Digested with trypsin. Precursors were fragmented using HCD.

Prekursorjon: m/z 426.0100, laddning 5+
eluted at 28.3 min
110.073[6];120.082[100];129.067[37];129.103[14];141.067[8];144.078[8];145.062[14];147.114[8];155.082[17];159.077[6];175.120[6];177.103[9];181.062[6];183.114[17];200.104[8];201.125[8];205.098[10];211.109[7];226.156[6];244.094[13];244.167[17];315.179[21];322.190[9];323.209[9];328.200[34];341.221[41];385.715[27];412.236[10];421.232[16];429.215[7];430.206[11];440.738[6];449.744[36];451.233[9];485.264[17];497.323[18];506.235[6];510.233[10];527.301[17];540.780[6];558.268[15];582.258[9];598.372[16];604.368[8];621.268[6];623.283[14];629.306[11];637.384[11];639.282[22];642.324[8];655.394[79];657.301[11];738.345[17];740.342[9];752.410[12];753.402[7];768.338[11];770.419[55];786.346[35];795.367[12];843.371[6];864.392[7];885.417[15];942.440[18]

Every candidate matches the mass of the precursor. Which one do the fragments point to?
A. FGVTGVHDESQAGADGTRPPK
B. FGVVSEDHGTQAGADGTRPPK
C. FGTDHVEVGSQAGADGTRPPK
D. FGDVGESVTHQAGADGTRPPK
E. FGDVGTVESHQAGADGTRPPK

C, i.e. FGTDHVEVGSQAGADGTRPPK. b and y ions matched to peaks: 14 for A, 13 for B, 17 for C, 13 for D and 13 for E.

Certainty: 90%
Explained peaks: 110.073: imm H, 120.082: imm F, 129.067: internal AG, 129.103: y(1)-H2O, 141.067: internal GT-H2O, 145.062: internal GS, 147.114: y(1), 159.077: internal GT, 177.103: a(2), 200.104: internal QA, 205.098: b(2), 226.156: y(2)-H2O, 244.094: internal GAD, 244.167: y(2), 315.179: internal GTR, 323.209: y(3)-H2O, 328.200: y(6) 2+, 341.221: y(3), 385.715: y(7) 2+, 412.236: internal GTRP, 421.232: y(8) 2+, 430.206: internal DGTR, 440.738: y(9)-H2O 2+, 449.744: y(9) 2+, 485.264: y(10) 2+, 497.323: y(4), 506.235: b(10)-H2O 2+, 540.780: y(11)-NH3 2+, 598.372: y(5), 629.306: a(6), 637.384: y(6)-H2O, 655.394: y(6), 657.301: b(6), 752.410: y(7)-H2O, 753.402: y(7)-NH3, 768.338: b(7)-H2O, 770.419: y(7), 786.346: b(7), 885.417: b(8), 942.440: b(9)